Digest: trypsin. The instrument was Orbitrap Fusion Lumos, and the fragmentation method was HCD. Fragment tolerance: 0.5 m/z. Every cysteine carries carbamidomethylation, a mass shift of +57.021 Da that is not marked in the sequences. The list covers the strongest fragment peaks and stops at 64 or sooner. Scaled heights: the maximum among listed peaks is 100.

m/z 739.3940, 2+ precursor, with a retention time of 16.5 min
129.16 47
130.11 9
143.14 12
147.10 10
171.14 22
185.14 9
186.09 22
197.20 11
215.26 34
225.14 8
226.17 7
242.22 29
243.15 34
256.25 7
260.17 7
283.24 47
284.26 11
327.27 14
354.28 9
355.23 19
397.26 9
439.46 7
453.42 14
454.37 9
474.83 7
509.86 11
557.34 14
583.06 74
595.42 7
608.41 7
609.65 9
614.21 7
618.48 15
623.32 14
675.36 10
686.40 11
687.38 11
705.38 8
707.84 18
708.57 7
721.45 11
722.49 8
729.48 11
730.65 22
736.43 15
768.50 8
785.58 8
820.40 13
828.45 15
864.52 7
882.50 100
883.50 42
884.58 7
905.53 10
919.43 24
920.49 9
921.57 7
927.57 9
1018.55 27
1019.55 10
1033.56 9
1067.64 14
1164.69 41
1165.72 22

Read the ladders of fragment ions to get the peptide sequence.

The precursor appears at m/z 739.3940 with charge 2+; its neutral mass is 1476.773 Da.

y series, read from the C-terminus, starting from water plus a proton (19.018):
y1 147.10: +128.08 = K/Q
y2 260.17: +113.07 = L/I
y3 397.26: +137.09 = H
y4 557.34: +160.08 = C(+57.02)
y5 686.40: +129.06 = E
y6 785.58: +99.18 = V
y7 882.50: +96.92 = P
y9 1067.64: +185.14 = a gap that fits A + N, or G + K/Q (order open)
y10 1164.69: +97.05 = P
Last y ion to whole peptide (MH+): 313.09 = an unassigned stretch

The b ladder begins at 1.007 (a proton) and is read from the N-terminus:
b2 243.15: +242.14 = a gap that fits E + L/I, or K/Q + N (order open)
b ion 921.57: +678.42 = an unassigned stretch

Between the cleavages of b 243.15 and y 1164.69, by the precursor mass: 70.95 = A

These steps get as far as (242.14 Da)AP(185.14 Da)PVECHL(K/Q), leaving the gaps open. L = Leu or Ile.

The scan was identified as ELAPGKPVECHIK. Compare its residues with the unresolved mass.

242.14 Da is EL, whose residues add up to 242.127.
185.14 Da is GK, whose residues add up to 185.116.
Total: 1476.776 Da calculated, 1476.773 Da from the precursor.

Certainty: very strong, 99%
Peak labels: 129.16 [y1-H2O], 147.10 [y1], 215.26 [a2], 225.14 [b2-H2O], 242.22 [y2-H2O], 243.15 [b2], 260.17 [y2], 397.26 [y3], 557.34 [y4], 583.06 [y10++], 618.48 [y11++], 675.36 [b7-H2O or y12++], 686.40 [y5], 730.65 [precursor-H2O++], 785.58 [y6], 864.52 [y7-H2O], 882.50 [y7], 883.50 [y7 isotope], 921.57 [b9], 1067.64 [y9], 1164.69 [y10], 1165.72 [y10 isotope]